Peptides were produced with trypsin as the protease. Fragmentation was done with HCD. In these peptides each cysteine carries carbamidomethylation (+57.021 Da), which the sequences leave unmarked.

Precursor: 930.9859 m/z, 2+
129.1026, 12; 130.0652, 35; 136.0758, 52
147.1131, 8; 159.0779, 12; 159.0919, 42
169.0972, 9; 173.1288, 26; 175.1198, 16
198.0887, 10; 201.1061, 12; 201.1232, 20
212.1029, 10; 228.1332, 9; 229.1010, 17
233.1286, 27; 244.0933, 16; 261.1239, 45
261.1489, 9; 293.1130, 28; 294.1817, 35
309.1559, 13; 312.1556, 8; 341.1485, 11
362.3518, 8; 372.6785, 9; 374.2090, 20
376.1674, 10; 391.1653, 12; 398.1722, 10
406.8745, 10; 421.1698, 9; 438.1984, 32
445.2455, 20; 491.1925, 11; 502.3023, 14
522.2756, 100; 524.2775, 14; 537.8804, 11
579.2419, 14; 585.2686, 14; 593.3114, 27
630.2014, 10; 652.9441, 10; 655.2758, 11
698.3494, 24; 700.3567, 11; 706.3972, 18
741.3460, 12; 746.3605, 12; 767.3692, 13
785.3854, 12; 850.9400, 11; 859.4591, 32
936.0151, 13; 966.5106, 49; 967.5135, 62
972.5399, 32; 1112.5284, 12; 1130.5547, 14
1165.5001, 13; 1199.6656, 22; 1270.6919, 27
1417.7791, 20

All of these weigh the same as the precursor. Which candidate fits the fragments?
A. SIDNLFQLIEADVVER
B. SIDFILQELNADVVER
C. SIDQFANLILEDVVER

C (SIDQFANLILEDVVER).

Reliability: 90%
Identified fragments:
ion	m/z
a2	173.1288
y1	175.1198
b2	201.1232
y4	502.3023
y6	746.3605
y7	859.4591
y8	972.5399
y10	1199.6656
y11	1270.6919
y12	1417.7791